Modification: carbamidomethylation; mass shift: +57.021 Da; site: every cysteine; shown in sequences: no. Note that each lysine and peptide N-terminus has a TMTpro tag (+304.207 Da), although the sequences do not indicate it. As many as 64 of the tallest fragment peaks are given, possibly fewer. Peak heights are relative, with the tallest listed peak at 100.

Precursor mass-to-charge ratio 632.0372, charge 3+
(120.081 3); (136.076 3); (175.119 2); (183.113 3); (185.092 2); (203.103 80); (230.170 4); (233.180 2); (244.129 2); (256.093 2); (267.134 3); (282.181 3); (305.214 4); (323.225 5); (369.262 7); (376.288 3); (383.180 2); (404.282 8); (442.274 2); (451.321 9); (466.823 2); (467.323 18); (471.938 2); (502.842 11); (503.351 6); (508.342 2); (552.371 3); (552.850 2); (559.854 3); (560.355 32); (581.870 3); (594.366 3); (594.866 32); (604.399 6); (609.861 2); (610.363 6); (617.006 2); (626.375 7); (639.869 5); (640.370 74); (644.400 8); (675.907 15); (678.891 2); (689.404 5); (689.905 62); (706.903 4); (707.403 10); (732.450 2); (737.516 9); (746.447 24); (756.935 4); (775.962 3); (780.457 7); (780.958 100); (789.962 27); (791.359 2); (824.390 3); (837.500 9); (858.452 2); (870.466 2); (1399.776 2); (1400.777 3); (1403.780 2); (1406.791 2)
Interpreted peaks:
y2 203.103
b1 737.516
b1++ 369.262
b3++ 467.323
b4++ 502.842
b5++ 560.355
b6++ 640.370
b7++ 689.905
b8++ 746.447
b9++ 789.962
y2-H2O 185.092
b9-H2O++ 780.958
b10-H2O++ 837.500
cleaved tag 305.214
Best candidate: KPVADCVISIPS
Confidence: 99%
Modifications: only the fixed ones
Molecular formula: C72[13C]14H146N16[15N]4O24S
Mass error: +0.4 ppm
Explained intensity: 68%
Backbone bonds with an ion: 9 of 11
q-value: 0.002
Taxon: Mus musculus
Neutral mass: 1893.090 Da
Termini: one end was not made by the enzyme
Residues whose order the peaks leave open: P2-V3, P11-S12

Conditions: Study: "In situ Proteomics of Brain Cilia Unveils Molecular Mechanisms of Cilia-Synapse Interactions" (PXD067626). The sample originates from Mus musculus. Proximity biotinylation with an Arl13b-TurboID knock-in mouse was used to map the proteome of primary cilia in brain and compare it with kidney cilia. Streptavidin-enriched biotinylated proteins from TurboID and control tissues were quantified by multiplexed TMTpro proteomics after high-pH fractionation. Conditions of this sample: extract: streptavidin-enriched biotinylated proteins; fraction: fraction 8. Peptides were generated by digestion with trypsin. Note that fragmentation was by HCD.